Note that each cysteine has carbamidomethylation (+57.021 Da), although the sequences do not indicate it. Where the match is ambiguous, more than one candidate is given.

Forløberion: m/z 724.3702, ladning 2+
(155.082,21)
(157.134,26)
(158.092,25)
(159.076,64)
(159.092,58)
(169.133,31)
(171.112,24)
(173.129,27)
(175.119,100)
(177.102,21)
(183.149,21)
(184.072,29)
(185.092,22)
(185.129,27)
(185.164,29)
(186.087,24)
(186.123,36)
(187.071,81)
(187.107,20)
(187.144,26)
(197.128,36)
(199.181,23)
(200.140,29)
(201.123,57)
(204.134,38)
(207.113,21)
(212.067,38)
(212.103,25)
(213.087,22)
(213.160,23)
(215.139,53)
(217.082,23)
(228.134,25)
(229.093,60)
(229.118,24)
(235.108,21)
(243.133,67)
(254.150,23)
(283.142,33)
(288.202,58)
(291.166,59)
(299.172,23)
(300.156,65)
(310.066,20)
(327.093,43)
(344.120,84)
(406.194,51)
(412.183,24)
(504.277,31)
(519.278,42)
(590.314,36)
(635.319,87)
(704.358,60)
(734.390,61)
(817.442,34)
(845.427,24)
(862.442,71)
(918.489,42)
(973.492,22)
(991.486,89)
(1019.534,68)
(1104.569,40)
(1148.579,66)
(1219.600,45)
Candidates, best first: {"DAIETTLNALDSGK": 0.99}
Modifications: none; Share of listed intensity explained: 30%; Backbone bonds with an ion: 11 of 13; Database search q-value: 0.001; Measured neutral mass: 1446.726 Da; Order not shown by the fragments: D1-A2, G13-K14
Annotated peaks: 159.076 = a2; 186.123 = y2-H2O; 187.071 = b2; 187.107 = y2-NH3; 204.134 = y2; 291.166 = y3; 299.172 = int(LNA); 300.156 = b3; 406.194 = y4; 519.278 = y5; 590.314 = y6; 704.358 = y7; 817.442 = y8; 918.489 = y9; 1019.534 = y10; 1148.579 = y11

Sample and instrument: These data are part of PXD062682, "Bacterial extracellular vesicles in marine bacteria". The digestion used trypsin. The mass spectrometer used was Q Exactive HF, with HCD as the fragmentation method.